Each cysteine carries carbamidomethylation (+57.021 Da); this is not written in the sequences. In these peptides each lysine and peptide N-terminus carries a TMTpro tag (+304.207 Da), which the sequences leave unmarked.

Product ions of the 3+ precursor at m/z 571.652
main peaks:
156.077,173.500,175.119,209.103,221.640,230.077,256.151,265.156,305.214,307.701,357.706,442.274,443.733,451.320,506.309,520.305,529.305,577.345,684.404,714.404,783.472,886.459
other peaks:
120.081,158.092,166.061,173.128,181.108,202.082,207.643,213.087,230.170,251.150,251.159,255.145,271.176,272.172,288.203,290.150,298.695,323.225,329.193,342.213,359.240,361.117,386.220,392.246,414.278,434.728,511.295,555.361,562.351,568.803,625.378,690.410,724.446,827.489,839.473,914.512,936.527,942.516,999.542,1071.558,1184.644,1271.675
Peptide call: HSIEDIHAFAIR [confident, 99%]
Modifications: only the fixed ones
Formula: C71[13C]7H122N20[15N]2O21
Calculated mass: 1711.9330 Da
Matched intensity: 64%
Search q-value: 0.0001
From protein: Family with sequence similarity 114, member A2 (Fam114a2, A0ABK0LAK6)
Residues the ladder does not order: none
Assignments: y1 +R 175.119, y2 +I 288.203, y3 +A 359.240, y4 +F 506.309, y5 +A 577.345, y6 +H 714.404, y6^2 357.706, y7 +I 827.489, y8 +D 942.516, y9 +E 1071.558, y10 +I 1184.644, y11 +S 1271.675, b1 +H 442.274, b1^2 221.640, b2 +S 529.305, b2^2 265.156, b4^2 +IE 386.220, b5 +D 886.459, b5^2 443.733, b6 +I 999.542, b7^2 +H 568.803, y1-NH3 158.092, y2-NH3 271.176, y3-NH3 342.213, b2-H2O 511.295, b2-H2O^2 256.151, b5-H2O^2 434.728, a1 414.278, internal-HA-CO 181.108, internal-HA 209.103, internal-IH 251.150, internal-AFA 290.150, imm. F 120.081, whole tag 305.214

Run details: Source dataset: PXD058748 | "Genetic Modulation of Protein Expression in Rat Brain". The sample was prepared from Rattus norvegicus. Sample details: material: whole brain. Proteins were cut into peptides with trypsin. Peptides were fragmented with HCD and the spectra were recorded on Orbitrap Fusion.